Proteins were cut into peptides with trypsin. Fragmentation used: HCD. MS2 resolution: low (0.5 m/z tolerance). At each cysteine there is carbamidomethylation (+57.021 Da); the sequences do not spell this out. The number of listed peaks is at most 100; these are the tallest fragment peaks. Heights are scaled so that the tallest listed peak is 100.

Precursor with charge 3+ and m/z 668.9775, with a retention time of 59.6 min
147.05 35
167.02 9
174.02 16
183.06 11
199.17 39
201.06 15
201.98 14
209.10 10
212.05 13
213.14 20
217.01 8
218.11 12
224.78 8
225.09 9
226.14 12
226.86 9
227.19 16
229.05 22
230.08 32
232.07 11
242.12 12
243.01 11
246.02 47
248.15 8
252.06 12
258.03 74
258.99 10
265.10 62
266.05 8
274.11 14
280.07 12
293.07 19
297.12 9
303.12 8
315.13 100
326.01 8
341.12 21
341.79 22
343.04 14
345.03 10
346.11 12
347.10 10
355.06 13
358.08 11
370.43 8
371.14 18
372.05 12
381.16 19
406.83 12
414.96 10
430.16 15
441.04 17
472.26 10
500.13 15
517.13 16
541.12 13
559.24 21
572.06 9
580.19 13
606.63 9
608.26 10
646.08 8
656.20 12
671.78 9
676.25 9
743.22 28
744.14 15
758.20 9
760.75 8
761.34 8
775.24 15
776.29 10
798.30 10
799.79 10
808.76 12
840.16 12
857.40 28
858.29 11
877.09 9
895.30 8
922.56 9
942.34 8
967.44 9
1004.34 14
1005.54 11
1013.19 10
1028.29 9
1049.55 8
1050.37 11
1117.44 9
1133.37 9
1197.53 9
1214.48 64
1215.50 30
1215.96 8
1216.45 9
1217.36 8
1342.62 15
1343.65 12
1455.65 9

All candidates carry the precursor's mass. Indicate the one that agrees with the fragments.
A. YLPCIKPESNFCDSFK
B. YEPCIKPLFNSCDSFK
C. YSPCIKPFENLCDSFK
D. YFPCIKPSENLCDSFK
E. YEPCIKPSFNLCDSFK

Option B: YEPCIKPLFNSCDSFK. Count the b and y ions that match: 7 for A, 17 for B, 5 for C, 5 for D and 14 for E.

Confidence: near certain
Ion assignments: y_1 = 147.05, a_2 = 265.10, b_2 = 293.07, y_3 = 381.16, y_9 2+ = 559.24, y_10 2+ = 608.26, y_5 = 656.20, y_11 2+ = 671.78, y_6 = 743.22, y_6 iso1 = 744.14, y_7 or y_14 2+ = 857.40, y_8 = 1004.34, y_8 iso1 = 1005.54, y_9 = 1117.44, y_10-NH3 = 1197.53, y_10 = 1214.48, y_10 iso1 = 1215.50, y_11 = 1342.62, y_11 iso1 = 1343.65, y_12 = 1455.65